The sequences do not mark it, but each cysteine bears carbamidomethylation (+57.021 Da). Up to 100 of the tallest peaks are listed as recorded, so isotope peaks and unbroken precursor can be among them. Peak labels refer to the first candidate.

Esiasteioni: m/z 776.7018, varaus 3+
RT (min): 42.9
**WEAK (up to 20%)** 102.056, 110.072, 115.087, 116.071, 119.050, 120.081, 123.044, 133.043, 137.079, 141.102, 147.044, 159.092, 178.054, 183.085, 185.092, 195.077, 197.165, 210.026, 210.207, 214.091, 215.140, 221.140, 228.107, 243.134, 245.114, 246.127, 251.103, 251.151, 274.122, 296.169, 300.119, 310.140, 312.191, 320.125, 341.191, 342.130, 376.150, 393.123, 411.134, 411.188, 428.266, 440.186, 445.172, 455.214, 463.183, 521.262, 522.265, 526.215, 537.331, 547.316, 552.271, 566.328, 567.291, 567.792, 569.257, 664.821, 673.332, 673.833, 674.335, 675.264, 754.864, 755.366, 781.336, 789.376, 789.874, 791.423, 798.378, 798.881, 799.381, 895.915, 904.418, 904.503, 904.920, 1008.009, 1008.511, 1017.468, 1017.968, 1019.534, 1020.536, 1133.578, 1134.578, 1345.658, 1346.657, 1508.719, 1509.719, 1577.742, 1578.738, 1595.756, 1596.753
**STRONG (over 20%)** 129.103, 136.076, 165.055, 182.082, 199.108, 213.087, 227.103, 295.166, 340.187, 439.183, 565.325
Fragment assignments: 182.082 is y1 +Y, 295.166 is y2 +L, 521.262 is y4 +PE, 428.266 is b3 +KWI, 565.325 is b4 +H, 791.423 is b6 +PE, 904.503 is b7 +I, 1019.534 is b8 +D, 1133.578 is b9 +N, 567.291 is b9++, 1345.658 is b11 +PD, 673.332 is b11++, 1508.719 is b12 +Y, 754.864 is b12++, 1595.756 is b13 +S, 798.378 is b13++, 904.418 is b15++ +PD, 1017.468 is b17++ +PE, 547.316 is b4-H2O, 664.821 is b11-NH3++, 1577.742 is b13-H2O, 1578.738 is b13-NH3, 789.376 is b13-H2O++, 789.874 is b13-NH3++, 895.915 is b15-NH3++, 537.331 is a4, 300.119 is int. SPD, 310.140 is int. PDP, 340.187 is int. PEI, 342.130 is int. DPE, 376.150 is int. PDY, 439.183 is int. PDPE, 455.214 is int. PEID, 463.183 is int. PDYS, 552.271 is int. PDPEL, 569.257 is int. PEIDN, 675.264 is int. PDYSPD, 102.056 is E immonium, 110.072 is H immonium, 136.076 is Y immonium, 159.092 is W immonium, 137.079 is Y immonium isotope, 183.085 is y1 isotope, 296.169 is y2 isotope, 341.191 is int. PEI isotope, 440.186 is int. PDPE isotope, 522.265 is y4 isotope, 566.328 is b4 isotope, 567.792 is b9++ isotope, 673.833 is b11++ isotope, 674.335 is b11++ 2nd isotope, 755.366 is b12++ isotope, 798.881 is b13++ isotope, 799.381 is b13++ 2nd isotope, 904.920 is b15++ isotope, 1017.968 is b17++ isotope, 1020.536 is b8 isotope, 1134.578 is b9 isotope, 1346.657 is b11 isotope, 1509.719 is b12 isotope, 1596.753 is b13 isotope
Best candidate: KWIHPEIDNPDYSPDPELY (confidence 99%)
Mods: none
Mass error: +3.8 ppm
Matched intensity: 58%
Bond coverage: 12 of 18
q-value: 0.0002
Neutral mass: 2327.084 Da
Residues whose order the peaks leave open: K1-I3, P5-E6, P10-D11, P14-D15, P16-E17

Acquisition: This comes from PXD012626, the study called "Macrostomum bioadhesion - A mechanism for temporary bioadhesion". The specimen is from Macrostomum lignano. Recorded for this sample: strain: DV1; material: tail tissue; extract: deglycosylated. Proteolysis was carried out with Lys-N. Spectra were recorded on Q Exactive using HCD fragmentation.